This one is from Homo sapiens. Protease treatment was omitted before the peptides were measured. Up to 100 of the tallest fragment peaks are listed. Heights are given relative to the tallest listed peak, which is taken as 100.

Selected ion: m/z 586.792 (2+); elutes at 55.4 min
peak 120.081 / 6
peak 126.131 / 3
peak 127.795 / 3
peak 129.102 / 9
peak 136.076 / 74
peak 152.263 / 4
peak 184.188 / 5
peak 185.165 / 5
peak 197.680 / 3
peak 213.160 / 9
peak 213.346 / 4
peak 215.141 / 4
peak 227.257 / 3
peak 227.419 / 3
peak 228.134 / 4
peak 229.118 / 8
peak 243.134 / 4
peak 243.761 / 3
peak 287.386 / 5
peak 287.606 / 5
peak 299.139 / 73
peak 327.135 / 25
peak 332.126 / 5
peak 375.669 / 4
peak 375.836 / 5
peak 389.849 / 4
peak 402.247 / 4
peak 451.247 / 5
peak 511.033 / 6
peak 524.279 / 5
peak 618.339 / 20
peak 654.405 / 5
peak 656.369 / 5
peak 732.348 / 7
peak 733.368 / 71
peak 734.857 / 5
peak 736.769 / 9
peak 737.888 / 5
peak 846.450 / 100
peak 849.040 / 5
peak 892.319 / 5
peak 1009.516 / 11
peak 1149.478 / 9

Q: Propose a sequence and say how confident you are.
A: YYIDCIRQV
Confidence: 0.99
Next best: none

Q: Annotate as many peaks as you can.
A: 136.076 imm. Y | 228.134 y2-H2O | 229.118 y2-NH3 | 299.139 a2 | 327.135 b2 | 332.126 internal IDC | 402.247 y3 | 618.339 y5 | 733.368 y6 | 846.450 y7 | 1009.516 y8